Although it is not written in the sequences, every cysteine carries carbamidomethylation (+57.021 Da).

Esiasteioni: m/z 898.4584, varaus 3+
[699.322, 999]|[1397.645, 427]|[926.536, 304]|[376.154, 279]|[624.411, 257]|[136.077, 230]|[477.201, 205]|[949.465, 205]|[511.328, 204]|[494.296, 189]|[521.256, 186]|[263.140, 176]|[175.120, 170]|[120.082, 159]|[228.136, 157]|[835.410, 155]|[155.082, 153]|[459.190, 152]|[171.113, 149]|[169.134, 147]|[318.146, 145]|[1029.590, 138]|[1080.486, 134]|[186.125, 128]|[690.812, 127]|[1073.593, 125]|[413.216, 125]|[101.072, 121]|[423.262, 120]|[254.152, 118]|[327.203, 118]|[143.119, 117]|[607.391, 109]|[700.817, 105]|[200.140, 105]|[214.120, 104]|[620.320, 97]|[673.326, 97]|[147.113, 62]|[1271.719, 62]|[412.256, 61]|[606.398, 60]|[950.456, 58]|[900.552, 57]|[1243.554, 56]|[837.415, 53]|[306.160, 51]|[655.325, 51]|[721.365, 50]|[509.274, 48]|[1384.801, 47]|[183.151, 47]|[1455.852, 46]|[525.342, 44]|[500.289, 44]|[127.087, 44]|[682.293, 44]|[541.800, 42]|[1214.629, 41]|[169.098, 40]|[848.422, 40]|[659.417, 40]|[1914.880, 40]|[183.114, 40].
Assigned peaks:
ion	m/z
y1	175.120
y2	306.160
y4	521.256
y5	620.320
y6	721.365
y7	835.410
y8	949.465
y9	1080.486
y10	1243.554
y12	1397.645
y12^2+	699.322
b2	228.136
b3	327.203
b5	511.328
b6	624.411
y12-17^2+	690.812
b4-17	423.262
b5-17	494.296
b6-18	606.398
b6-17	607.391
a1	101.072
a2	200.140
int(PG-28)	127.087
int(PG)	155.082
int(VN-28)	186.125
int(VN)	214.120
int(VPG)	254.152
int(PGY)	318.146
int(PYD)	376.154
int(PYDT)	477.201
int(PYDTPV)	673.326
imm Y	136.077
ID: QVVLALPYDTPVPGYMNNTVNTMR
Confidence: very high
Elemental formula: C119H189N31O36S2 | Calculated monoisotopic mass: 2692.3353 Da | Error: +6.7 ppm | Backbone bonds with an ion: 14 of 23 | Protein: Glycogen phosphorylase, liver form (PYGL, P06737)

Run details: The sample originates from Homo sapiens. Experimental condition: method: Q Exactive, LC-MS/MS. Peptides were fragmented with HCD.